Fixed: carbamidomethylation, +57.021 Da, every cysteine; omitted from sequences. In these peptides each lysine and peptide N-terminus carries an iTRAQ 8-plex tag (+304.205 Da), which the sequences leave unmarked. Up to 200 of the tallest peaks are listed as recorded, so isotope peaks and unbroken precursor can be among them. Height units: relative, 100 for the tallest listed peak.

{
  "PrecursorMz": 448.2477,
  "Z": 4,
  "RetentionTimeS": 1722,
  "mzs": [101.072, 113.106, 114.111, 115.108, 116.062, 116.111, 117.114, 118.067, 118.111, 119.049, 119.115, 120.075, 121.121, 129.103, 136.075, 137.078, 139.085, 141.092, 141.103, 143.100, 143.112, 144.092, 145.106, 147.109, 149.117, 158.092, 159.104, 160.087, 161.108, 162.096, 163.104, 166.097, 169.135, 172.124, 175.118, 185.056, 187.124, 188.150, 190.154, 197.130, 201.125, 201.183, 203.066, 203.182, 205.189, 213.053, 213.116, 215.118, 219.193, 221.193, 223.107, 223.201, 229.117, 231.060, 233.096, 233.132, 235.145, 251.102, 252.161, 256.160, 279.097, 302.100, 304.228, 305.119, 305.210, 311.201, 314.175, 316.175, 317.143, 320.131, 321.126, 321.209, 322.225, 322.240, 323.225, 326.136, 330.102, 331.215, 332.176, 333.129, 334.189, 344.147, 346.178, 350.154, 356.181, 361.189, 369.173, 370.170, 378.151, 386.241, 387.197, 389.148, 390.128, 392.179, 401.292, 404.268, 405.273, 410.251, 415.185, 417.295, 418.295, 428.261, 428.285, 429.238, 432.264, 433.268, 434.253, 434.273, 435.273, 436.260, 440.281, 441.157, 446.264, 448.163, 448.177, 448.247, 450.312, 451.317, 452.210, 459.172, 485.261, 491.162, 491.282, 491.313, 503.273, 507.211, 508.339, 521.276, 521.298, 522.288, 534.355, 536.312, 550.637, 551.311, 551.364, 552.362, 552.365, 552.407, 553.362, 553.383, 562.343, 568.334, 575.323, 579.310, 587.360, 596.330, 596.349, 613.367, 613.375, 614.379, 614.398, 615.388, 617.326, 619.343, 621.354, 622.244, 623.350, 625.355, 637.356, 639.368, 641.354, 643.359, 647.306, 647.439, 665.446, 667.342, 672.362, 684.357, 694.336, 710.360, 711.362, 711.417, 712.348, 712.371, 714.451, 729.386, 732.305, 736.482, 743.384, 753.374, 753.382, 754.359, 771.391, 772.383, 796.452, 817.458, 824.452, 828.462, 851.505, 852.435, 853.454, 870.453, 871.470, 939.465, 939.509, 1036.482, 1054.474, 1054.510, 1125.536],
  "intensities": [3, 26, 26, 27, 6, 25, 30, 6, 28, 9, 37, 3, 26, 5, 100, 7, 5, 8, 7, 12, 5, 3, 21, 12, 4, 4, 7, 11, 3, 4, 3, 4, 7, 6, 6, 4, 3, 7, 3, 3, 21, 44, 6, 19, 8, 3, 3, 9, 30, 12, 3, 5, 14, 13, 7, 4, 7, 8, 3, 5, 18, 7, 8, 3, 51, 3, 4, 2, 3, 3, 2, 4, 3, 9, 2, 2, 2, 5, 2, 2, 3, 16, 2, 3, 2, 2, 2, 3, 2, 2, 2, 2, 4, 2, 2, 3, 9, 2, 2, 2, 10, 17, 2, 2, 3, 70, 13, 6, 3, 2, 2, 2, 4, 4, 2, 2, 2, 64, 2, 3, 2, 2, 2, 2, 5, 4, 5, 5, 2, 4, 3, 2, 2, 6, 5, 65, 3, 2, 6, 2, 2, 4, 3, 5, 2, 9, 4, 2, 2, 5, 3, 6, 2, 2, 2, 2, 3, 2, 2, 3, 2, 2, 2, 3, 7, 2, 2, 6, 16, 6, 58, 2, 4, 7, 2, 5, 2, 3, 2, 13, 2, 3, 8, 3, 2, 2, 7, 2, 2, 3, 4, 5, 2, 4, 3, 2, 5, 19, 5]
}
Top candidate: QYDIDDAITK
ID confidence: 0.99
Molecular formula: C65[13C]14H128N18[15N]2O26
Error: -5.7 ppm
Cleavages seen: 9 of 9
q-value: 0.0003
From protein: Plectin (Plec, Q9QXS1)
Protein positions: 4346-4355
Protein's organism: Mus musculus
Precursor neutral mass: 1788.962 Da
Order not fixed by the main ion series: none
Peak labels: immonium Q 101.07, reporter 113.11, reporter 114.11, reporter 115.11, reporter 116.11, reporter 117.11, reporter 118.11, reporter 119.12, reporter 121.12, immonium Y 136.08, immonium Y 13C 137.08, internal DD-CO 203.07, internal DI 229.12, internal DD 231.06, internal YD-CO 251.10, internal YD 279.10, tag ion 305.21, internal DID 344.15, internal YDI 392.18, a1 405.27, b1 433.27, b1 13C 434.27, b1 13C2 435.27, prec^4 448.25, y1 451.32, internal DIDD 459.17, y2-H2O 534.36, y2 552.36, y2 13C 553.36, a2 568.33, b2-NH3 579.31, b2 596.33, y3-H2O 647.44, y3 665.45, b3-NH3 694.34, b3 711.36, b3 13C 712.37, y4 736.48, a4 796.45, b4 824.45, y5 851.51, b5 939.47, b6-H2O 1036.48, b6 1054.51, b7 1125.54

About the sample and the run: In terms of species, the sample is from Mus musculus. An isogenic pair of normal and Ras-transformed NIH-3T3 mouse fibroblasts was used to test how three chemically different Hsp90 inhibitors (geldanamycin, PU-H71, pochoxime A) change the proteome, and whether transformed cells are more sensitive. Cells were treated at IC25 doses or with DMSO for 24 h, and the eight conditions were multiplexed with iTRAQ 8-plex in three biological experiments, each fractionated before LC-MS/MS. Sample details: material: cultured fibroblast cells; time: 24 h treatment; medium: DMEM with 10% fetal bovine serum; mixed in run: normal NIH-3T3 and Ras-transformed NIH-3T3 cells treated with vehicle (DMSO), geldanamycin, PU-H71 or pochoxime A. The peptides come from proteins digested with trypsin. The peptides were measured on TripleTOF 5600.